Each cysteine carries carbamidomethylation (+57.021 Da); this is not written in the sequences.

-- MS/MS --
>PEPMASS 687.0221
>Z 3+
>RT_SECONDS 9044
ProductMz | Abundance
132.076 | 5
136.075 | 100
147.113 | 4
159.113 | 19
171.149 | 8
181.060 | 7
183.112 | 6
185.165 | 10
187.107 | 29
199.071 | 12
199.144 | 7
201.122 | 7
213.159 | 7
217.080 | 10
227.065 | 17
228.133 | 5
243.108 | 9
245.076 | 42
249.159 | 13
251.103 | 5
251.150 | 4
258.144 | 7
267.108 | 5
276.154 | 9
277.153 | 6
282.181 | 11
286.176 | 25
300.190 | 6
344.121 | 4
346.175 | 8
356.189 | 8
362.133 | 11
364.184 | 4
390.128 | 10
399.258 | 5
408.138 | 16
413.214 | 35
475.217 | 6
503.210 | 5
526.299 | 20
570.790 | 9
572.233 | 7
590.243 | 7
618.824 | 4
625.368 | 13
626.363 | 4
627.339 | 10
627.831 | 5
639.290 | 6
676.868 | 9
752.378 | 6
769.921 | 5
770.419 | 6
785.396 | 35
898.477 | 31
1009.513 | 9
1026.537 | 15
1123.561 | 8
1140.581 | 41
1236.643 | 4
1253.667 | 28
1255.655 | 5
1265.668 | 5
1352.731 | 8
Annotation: 147.113 [y1] | 276.154 [y2] | 413.214 [y3] | 526.299 [y4] | 625.368 [y5] | 785.396 [y6] | 898.477 [y7] | 1026.537 [y8] | 1140.581 [y9] | 570.790 [y9^2] | 1253.667 [y10] | 627.339 [y10^2] | 1352.731 [y11] | 676.868 [y11^2] | 769.921 [y13^2] | 245.076 [b2] | 408.138 [b3] | 258.144 [y2-H2O] | 1009.513 [y8-NH3] | 1123.561 [y9-NH3] | 1236.643 [y10-NH3] | 618.824 [y10-NH3^2] | 227.065 [b2-H2O] | 390.128 [b3-H2O] | 503.210 [b4-H2O] | 590.243 [b5-H2O] | 217.080 [a2] | 159.113 [SV-CO internal] | 171.149 [VV-CO internal] | 183.112 [LS-H2O internal] | 185.165 [VL-CO internal] | 187.107 [SV internal] | 199.144 [VV internal] | 201.122 [LS internal] | 213.159 [VL internal] | 228.133 [LN internal] | 243.108 [NQ internal] | 249.159 [YL-CO internal] | 251.150 [LH internal] | 267.108 [HE internal] | 277.153 [YL internal] | 282.181 [LSV-H2O internal] | 286.176 [SVV internal] | 300.190 [LSV internal] | 346.175 [YLS-H2O internal] | 356.189 [LNQ internal] | 364.184 [YLS internal] | 399.258 [LSVV internal] | 136.075 [imm Y] | 770.419 [y13^2 M+1]
Leading candidate: EDYLSVVLNQLCVLHEK - 0.99
Precursor mass error: -0.5 ppm | Share of listed intensity explained: 89% | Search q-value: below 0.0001 | Protein match: Albumin (ALB, P02768) | Taxon: Homo sapiens | Specificity: one end was not made by the enzyme | Order not fixed by the main ion series: E1-D2, S5-V6

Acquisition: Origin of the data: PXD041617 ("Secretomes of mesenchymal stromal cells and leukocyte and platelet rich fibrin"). Taxon: Homo sapiens. Experimental condition: material: L-PRF conditioned medium; extract: conditioned medium, 3 kDa ultrafiltration. Digestion: trypsin. How were the spectra acquired? On LTQ Orbitrap Elite, using HCD.